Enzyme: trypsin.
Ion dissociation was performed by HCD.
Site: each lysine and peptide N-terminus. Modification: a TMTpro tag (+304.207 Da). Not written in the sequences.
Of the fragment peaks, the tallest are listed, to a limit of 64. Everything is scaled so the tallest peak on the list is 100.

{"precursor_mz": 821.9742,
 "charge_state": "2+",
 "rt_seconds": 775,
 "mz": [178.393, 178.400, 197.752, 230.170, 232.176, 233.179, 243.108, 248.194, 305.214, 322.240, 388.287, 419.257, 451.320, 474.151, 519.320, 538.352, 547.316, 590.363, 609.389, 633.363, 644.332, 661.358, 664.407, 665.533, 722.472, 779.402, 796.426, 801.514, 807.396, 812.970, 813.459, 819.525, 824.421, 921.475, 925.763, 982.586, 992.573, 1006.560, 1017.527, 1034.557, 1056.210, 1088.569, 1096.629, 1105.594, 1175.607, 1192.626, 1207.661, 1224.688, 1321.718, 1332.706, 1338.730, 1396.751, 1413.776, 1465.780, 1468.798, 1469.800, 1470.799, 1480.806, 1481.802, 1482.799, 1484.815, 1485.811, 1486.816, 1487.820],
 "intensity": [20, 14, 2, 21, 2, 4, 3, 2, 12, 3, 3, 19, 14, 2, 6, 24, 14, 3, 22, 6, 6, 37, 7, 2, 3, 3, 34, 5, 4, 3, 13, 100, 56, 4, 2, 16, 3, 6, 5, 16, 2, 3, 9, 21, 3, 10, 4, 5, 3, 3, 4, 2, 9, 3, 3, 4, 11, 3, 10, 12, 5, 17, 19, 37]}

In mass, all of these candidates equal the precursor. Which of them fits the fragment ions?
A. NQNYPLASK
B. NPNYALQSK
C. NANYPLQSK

A, that is, NQNYPLASK. Matches among the b and y ions: 16 for A, 6 for B and 6 for C.

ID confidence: 99%
Peak identities:
QN internal: 243.108
intact tag: 305.214
b1: 419.257
y1: 451.320
a2: 519.320
y2: 538.352
b2: 547.316
y3: 609.389
a3: 633.363
b3-NH3: 644.332
b3: 661.358
y4: 722.472
a4: 796.426
y5-H2O: 801.514
b4-NH3: 807.396
prec-H2O^2+: 812.970
prec-NH3^2+: 813.459
y5: 819.525
b4: 824.421
b5: 921.475
y6: 982.586
a6: 1006.560
b6-NH3: 1017.527
b6: 1034.557
b7-NH3: 1088.569
y7: 1096.629
b7: 1105.594
b8-NH3: 1175.607
b8: 1192.626
y8-NH3: 1207.661
y8: 1224.688